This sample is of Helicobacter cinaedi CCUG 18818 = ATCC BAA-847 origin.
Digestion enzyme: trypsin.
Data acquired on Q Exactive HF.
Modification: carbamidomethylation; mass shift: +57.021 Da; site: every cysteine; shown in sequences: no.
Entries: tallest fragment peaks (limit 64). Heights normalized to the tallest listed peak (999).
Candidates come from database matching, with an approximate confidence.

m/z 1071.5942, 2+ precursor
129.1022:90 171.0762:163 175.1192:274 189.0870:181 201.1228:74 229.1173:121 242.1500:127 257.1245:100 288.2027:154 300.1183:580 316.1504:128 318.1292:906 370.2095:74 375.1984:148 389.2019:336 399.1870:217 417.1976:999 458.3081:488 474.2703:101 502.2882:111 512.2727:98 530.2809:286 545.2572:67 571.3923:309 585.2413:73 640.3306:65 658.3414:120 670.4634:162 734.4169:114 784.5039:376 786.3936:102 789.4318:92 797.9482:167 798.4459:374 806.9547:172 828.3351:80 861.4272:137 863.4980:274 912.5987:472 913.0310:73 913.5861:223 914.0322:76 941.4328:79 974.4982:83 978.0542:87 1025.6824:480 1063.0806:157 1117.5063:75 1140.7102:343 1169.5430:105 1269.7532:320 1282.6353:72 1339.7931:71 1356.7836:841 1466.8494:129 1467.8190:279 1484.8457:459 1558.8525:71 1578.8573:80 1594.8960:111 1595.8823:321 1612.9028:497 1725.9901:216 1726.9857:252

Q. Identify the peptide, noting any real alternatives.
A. TSEVIQQSEDIKNVIGIIR
Estimated confidence: 99%

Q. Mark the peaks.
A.
* 171.0762 = b2-H2O
* 175.1192 = y1
* 189.0870 = b2
* 201.1228 = internal EV-CO
* 229.1173 = internal EV
* 242.1500 = internal IQ
* 257.1245 = internal QQ
* 288.2027 = y2
* 300.1183 = b3-H2O
* 316.1504 = internal SEV
* 318.1292 = b3
* 370.2095 = internal IQQ
* 389.2019 = a4
* 399.1870 = b4-H2O
* 417.1976 = b4
* 458.3081 = y4
* 502.2882 = a5
* 512.2727 = b5-H2O
* 530.2809 = b5
* 571.3923 = y5
* 640.3306 = b6-H2O
* 658.3414 = b6
* 670.4634 = y6
* 734.4169 = y13-NH3++
* 784.5039 = y7
* 786.3936 = b7
* 797.9482 = y14-H2O++
* 798.4459 = y14-NH3++
* 806.9547 = y14++
* 863.4980 = y15++
* 912.5987 = y8
* 913.0310 = y16++
* 1025.6824 = y9
* 1063.0806 = precursor-NH3++
* 1117.5063 = b10
* 1140.7102 = y10
* 1269.7532 = y11
* 1356.7836 = y12
* 1467.8190 = y13-NH3
* 1484.8457 = y13
* 1594.8960 = y14-H2O
* 1595.8823 = y14-NH3
* 1612.9028 = y14
* 1725.9901 = y15
* 1726.9857 = y15 M+1

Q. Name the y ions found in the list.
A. y1, y2, y4, y5, y6, y7, y8, y9, y10, y11, y12, y13, y14, y15 and y16.

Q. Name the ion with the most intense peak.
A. m/z 417.1976 is due to b4, that is, the first 4 residues (TSEV), charge 1+.

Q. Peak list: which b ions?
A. b2, b3, b4, b5, b6, b7 and b10.